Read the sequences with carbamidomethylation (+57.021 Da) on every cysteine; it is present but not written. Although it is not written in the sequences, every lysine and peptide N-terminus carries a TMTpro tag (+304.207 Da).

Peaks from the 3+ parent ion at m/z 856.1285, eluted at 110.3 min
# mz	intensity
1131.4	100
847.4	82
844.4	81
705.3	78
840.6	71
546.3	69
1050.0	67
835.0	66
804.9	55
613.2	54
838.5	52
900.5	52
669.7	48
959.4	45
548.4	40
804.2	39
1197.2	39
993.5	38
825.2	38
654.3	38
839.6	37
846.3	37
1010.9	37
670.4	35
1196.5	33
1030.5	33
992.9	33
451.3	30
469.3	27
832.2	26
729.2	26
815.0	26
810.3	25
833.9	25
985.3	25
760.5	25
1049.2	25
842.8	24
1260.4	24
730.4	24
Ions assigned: 469.3 -> y3, 729.2 -> y5, 959.4 -> y7, 1030.5 -> y8, 833.9 -> y14++, 1010.9 -> y18++, 546.3 -> b2, 900.5 -> b6, 669.7 -> b10++, 705.3 -> b11++, 804.9 -> b13++, 993.5 -> b16++, 1050.0 -> b17++, 1131.4 -> b18++, 1196.5 -> b19++
Assignment: LQPGSLPQVLAQATEM(+15.99)LYMR
Probability correct: 0.85
Alternative assignments: another sequence or form (0.15)
Monoisotopic mass: 2565.3620 Da
Share of listed intensity explained: 42%
Bond coverage: 11 of 19
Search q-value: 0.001
Protein's organism: Homo sapiens
Measured neutral mass: 2565.364 Da

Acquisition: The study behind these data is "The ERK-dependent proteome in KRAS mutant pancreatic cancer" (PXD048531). This one is from Homo sapiens. Conditions of this sample: material: cultured cells; health: pancreatic ductal adenocarcinoma (KRAS mutant); extract: total peptides (global proteome); multiplexed conditions: SCH772984 1 uM vs vehicle (DMSO), 1 h and 24 h; fraction: 15. Proteins were proteolysed with trypsin. Spectra were recorded on Orbitrap Fusion Lumos using CID fragmentation. The fragment scans are low resolution (about ±0.5 m/z).